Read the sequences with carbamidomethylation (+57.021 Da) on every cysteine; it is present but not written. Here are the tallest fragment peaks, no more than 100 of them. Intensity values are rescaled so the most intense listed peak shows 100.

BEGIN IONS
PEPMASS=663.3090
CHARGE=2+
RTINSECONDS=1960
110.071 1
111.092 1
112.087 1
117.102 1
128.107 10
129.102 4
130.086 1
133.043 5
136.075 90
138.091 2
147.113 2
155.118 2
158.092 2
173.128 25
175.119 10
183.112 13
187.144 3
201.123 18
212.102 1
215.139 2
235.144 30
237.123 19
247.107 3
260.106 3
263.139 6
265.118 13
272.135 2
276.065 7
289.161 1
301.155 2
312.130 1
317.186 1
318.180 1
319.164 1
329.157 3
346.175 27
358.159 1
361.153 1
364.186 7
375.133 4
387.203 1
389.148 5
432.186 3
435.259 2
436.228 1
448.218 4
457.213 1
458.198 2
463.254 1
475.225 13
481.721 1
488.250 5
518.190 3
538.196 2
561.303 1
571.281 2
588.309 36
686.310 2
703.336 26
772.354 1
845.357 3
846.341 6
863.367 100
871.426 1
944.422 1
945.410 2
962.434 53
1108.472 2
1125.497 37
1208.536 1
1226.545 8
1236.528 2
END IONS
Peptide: VTYVCDLEGNR (prob. 99%)
Calculated monoisotopic mass: 1324.6082 Da
Bond coverage: 9 of 10
Source protein: Nicotinamide N-methyltransferase (NNMT, P40261)
Order not shown by the fragments: E8-G9
Interpreted peaks: {"863.367": "y7", "136.075": "immonium Y", "962.434": "y8", "1125.497": "y9", "588.309": "y5", "235.144": "YV-CO internal", "346.175": "b3-H2O", "703.336": "y6", "173.128": "a2", "237.123": "TY-CO internal", "201.123": "b2", "475.225": "y4", "183.112": "b2-H2O", "265.118": "TY internal", "175.119": "y1", "1226.545": "y10", "276.065": "CD internal", "364.186": "b3", "846.341": "y7-NH3", "263.139": "YV internal", "389.148": "CDL internal", "133.043": "immonium C(cam)", "375.133": "VCD internal", "845.357": "y7-H2O", "260.106": "VC internal", "432.186": "y7 2+", "518.190": "CDLE internal", "247.107": "TY-H2O internal", "329.157": "y3-NH3", "458.198": "y4-NH3", "945.410": "y8-NH3", "571.281": "y5-NH3", "272.135": "y2-NH3", "686.310": "y6-NH3", "158.092": "y1-NH3", "538.196": "YVCD internal", "1108.472": "y9-NH3", "435.259": "a4", "944.422": "y8-H2O", "289.161": "y2", "463.254": "b4", "112.087": "immonium R-NH3", "457.213": "y4-H2O", "481.721": "y8 2+", "1208.536": "y10-H2O", "358.159": "DLE internal"}

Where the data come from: Organism of origin: Homo sapiens. Conditions of this sample: clinical group: histologically normal; time: adult; material: liver; extract: basic reversed-phase peptide fractionation; method: basic reversed-phase fractionation, LTQ Orbitrap Velos; fraction: 20. Fragmentation | HCD.